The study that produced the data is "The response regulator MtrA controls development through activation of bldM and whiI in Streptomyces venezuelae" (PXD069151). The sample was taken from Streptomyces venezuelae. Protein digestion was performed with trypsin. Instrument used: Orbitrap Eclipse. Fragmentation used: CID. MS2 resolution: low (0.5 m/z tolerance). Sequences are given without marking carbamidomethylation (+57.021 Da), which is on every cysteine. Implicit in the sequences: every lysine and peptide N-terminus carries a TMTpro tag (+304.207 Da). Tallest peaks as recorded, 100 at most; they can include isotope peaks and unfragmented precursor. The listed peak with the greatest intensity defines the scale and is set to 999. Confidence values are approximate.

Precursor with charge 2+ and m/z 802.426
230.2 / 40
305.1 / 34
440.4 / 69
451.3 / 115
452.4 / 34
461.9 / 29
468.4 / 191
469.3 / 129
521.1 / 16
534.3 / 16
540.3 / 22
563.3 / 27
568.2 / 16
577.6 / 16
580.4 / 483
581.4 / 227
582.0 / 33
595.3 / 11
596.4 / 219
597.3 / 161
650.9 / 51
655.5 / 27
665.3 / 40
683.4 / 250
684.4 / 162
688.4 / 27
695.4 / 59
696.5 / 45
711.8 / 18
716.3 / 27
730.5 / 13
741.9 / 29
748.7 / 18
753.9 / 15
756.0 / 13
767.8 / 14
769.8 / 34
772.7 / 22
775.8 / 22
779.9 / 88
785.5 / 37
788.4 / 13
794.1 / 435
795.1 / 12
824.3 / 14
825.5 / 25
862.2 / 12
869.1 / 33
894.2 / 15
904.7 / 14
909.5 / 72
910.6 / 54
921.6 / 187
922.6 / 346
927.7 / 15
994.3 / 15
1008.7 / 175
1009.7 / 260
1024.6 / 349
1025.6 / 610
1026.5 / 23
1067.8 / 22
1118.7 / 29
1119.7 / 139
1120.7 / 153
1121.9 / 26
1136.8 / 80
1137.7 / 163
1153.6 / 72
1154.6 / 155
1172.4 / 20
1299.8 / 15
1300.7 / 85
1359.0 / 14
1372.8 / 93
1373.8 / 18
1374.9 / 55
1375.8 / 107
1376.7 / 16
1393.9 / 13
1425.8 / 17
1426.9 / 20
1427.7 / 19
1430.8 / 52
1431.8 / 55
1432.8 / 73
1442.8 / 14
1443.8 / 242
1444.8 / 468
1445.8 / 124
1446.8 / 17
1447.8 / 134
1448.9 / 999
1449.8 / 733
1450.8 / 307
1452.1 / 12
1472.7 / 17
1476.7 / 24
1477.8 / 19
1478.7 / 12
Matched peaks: y1+ 451.3, y2+ 580.4, y3+ 695.4, y5+ 921.6, y6+ 1008.7, y7+ 1136.8, b1+ 468.4, b2+ 596.4, b3+ 683.4, b5+ 909.5, b6+ 1024.6, b7+ 1153.6, y7-H2O+ 1118.7, b3-H2O+ 665.3, a1+ 440.4, a3+ 655.5, y1+ 13C 452.4, y2+ 13C 581.4
Leading candidate: YQSPEDEK
Confidence in the match: secure, 99%
Modified residues: only the fixed ones | Monoisotopic mass: 1602.8386 Da | Bonds covered: 6 of 7 | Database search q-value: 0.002 | Specificity: one end was not made by the enzyme